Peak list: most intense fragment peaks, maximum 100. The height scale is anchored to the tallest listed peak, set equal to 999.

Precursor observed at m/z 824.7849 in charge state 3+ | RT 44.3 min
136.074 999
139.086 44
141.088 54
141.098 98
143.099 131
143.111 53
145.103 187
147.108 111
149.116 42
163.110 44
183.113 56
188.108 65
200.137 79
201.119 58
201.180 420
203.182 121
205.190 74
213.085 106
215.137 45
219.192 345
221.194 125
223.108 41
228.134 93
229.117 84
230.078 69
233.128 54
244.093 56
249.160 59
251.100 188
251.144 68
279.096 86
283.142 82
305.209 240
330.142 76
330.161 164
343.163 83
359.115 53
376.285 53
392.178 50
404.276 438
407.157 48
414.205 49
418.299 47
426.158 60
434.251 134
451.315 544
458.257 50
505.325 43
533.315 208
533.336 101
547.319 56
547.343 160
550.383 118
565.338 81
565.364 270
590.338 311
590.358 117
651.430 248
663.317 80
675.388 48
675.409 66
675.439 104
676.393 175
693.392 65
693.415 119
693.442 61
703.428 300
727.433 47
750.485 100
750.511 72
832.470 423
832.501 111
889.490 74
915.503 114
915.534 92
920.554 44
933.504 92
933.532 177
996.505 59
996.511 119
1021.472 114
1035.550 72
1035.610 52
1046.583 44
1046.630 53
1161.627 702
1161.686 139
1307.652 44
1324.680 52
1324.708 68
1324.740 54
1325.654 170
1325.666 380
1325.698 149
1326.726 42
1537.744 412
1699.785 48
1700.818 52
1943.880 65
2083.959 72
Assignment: [iTRAQ8plex]-VEGLETLDYLDNLQNK[iTRAQ8plex]
Conf.: 99%
Close rivals: none in contention
Modified residues: an iTRAQ 8-plex tag on the N-terminus and an iTRAQ 8-plex tag on K16
Monoisotopic mass: 2471.3369 Da
Error: -1.6 ppm
Bond coverage: 14 of 15
Measured neutral mass: 2471.333 Da
Order not shown by the fragments: N12-L13
Ions assigned: 136.074 [Imm-Y]; 305.209 [cleaved tag]; 330.161 [internal TLD]; 376.285 [a1]; 392.178 [internal LDY]; 404.276 [b1]; 451.315 [y1]; 505.325 [a2]; 533.315 [b2]; 565.364 [y2]; 590.338 [b3]; 675.409 [y3-18]; 676.393 [y3-17]; 693.415 [y3]; 703.428 [b4]; 832.470 [b5]; 915.503 [b6-18]; 920.554 [y5]; 933.504 [y13-17^2]; 933.532 [b6]; 1035.550 [y6]; 1046.583 [b7]; 1161.627 [b8]; 1324.680 [b9]

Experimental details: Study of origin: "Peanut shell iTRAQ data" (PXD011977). Origin (species): Arachis hypogaea. Digested with trypsin. Instrument used: TripleTOF 5600.